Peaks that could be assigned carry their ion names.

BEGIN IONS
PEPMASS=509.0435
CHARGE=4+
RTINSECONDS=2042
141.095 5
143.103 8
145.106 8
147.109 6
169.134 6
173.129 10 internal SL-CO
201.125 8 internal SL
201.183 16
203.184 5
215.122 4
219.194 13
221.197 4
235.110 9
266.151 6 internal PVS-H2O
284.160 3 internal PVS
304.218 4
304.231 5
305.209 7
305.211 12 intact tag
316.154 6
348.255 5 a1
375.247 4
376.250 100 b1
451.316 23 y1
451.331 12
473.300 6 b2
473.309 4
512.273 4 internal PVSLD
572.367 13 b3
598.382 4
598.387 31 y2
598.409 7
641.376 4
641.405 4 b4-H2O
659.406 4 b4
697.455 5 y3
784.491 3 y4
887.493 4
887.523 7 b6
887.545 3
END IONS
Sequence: (+304.21)-APVSLDFNTSVFK(+304.21) - 0.99
Mods: an iTRAQ 8-plex tag on the N-terminus and an iTRAQ 8-plex tag on K13
From protein: Ketol-acid reductoisomerase, chloroplastic (Ahy_A08g039902, A0A445BXM8)
Precursor neutral mass: 2032.145 Da

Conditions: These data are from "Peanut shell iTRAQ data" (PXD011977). Organism(s): Arachis hypogaea. Sample details: run type: fraction series; material: shell; extract: high-pH reversed-phase peptide fraction; itraq channels: mixed treatment conditions. Digestion was done with trypsin. These spectra were measured on TripleTOF 5600.